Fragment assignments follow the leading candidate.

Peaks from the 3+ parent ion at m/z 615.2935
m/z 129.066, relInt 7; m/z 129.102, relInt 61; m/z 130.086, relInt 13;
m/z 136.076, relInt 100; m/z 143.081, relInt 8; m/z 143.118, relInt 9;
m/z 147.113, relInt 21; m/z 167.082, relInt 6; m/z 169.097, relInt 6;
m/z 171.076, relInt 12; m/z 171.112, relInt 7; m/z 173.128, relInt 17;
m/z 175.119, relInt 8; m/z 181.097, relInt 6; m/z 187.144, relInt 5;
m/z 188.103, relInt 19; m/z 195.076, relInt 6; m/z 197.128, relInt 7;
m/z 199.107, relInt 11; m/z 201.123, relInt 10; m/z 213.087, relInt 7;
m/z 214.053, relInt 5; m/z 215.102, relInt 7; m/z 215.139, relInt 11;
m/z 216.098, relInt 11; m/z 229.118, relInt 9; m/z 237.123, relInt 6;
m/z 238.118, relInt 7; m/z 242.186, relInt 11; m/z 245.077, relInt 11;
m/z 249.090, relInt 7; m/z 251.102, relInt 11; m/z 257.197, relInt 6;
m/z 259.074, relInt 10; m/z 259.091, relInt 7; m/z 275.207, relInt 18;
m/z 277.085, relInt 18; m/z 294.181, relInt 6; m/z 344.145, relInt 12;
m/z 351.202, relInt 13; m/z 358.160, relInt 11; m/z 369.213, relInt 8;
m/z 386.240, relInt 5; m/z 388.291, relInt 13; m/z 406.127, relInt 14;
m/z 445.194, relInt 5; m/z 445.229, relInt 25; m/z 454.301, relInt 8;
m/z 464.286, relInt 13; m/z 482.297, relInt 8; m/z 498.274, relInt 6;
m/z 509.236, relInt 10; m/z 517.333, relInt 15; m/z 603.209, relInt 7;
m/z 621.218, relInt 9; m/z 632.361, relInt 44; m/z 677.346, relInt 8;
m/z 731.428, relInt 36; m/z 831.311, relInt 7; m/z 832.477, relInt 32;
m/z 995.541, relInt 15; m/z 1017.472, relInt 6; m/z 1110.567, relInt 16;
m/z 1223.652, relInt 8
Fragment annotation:
147.11 → y1
275.21 → y2
388.29 → y3
517.33 → y4
632.36 → y5
731.43 → y6
832.48 → y7
995.54 → y8
498.27 → y8^2
1110.57 → y9
1223.65 → y10
216.10 → b2
621.22 → b5
129.10 → y1-H2O
130.09 → y1-NH3
257.20 → y2-H2O
603.21 → b5-H2O
831.31 → b7-H2O
188.10 → a2
173.13 → internal TV-CO
201.12 → internal TV
215.10 → internal VD
229.12 → internal ID
242.19 → internal LK
245.08 → internal DE
249.09 → internal TM[Oxidation]
259.07 → internal M[Oxidation]E-H2O
259.09 → internal EE
277.09 → internal M[Oxidation]E
344.15 → internal VDE
358.16 → internal EID
406.13 → internal M[Oxidation]EE
445.19 → internal TVDE
136.08 → immonium Y
Candidate peptides:
1) NTM[Oxidation]EEIDYTVDELKK - 99%
Modified residues: oxidation on M3
Precursor error: +1.6 ppm
Intensity explained: 70%
Bond coverage: 11 of 14

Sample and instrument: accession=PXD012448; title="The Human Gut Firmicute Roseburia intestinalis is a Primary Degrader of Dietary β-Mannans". The sample was prepared from Roseburia intestinalis L1-82. Mid-exponential cultures; bead-beating lysis, TCA precipitation, SDS-PAGE cut into five slices, in-gel tryptic digestion, C18 ZipTip desalting; nanoLC-MS/MS on Q Exactive; MaxQuant label-free quantification. Recorded for this sample: strain: L1-82; genome: PRJNA30005; medium: YCFA with 0.5% glucose; time: mid-exponential phase. Cleavage enzyme: trypsin. The instrument was Q Exactive, and the fragmentation method was HCD.